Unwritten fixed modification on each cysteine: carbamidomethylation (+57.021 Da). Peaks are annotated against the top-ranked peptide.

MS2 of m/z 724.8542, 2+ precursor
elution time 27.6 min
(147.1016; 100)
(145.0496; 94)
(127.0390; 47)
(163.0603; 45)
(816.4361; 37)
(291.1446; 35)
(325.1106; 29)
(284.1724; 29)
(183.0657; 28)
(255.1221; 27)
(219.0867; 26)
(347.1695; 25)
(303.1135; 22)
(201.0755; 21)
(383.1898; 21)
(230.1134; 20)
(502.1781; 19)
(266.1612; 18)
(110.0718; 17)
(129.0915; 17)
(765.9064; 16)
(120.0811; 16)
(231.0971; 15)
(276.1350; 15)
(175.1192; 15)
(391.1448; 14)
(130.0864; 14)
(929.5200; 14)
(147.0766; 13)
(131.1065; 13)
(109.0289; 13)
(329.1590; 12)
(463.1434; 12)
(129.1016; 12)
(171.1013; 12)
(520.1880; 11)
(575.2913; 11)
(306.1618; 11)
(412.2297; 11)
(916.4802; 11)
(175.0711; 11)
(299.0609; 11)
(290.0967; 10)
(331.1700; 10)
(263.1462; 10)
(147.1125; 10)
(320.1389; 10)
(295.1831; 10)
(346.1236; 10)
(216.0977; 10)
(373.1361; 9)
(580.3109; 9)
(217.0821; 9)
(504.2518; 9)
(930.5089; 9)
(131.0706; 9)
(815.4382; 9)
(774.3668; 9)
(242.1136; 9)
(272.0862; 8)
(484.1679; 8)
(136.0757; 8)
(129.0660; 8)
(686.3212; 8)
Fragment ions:
y1 +K	147.1125
y2 +H	284.1724
y3 +Q	412.2297
y4 +Y	575.2913
y6 +LQ	816.4361
y7 +I	929.5200
y9(2+) +TE	580.3109
b2 +SS	175.0711
b3 +D	290.0967
b4 +T	391.1448
b5 +E	520.1880
y1-H2O	129.1016
y1-NH3	130.0864
y2-H2O	266.1612
y5-NH3	686.3212
b3-H2O	272.0862
b4-H2O	373.1361
b5-H2O	502.1781
a2	147.0766
int DTE	346.1236
imm(H)	110.0718
imm(Y)	136.0757
Candidate: SSDTEILQYQHK (prob. 0.99)
Mods: none; Theoretical neutral mass: 1447.6943 Da; Mass error: -0.3 ppm; Explained intensity: 26%; Bond coverage: 9 of 11; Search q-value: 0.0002; Source protein: Dynein regulatory complex protein 12 (CHLRE_03g156300v5, A0A2K3DW17); Protein positions: 125-136; Protein's organism: Chlamydomonas reinhardtii

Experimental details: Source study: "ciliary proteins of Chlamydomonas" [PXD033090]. The sample was prepared from Chlamydomonas reinhardtii. Cilia isolated by pH shock deciliation and sucrose gradient; RIPA lysis, acetone precipitation, reduction/alkylation, trypsin digestion in SDC; nano-LC C18 (EASY-nLC1200) on Q Exactive HF-X, DDA top 20 HCD; label-free quantification. Experimental condition: strain: 21gr (CC-1690, mt+); genotype: wild type; material: cilia. Proteins were digested with trypsin. Acquired with HCD fragmentation.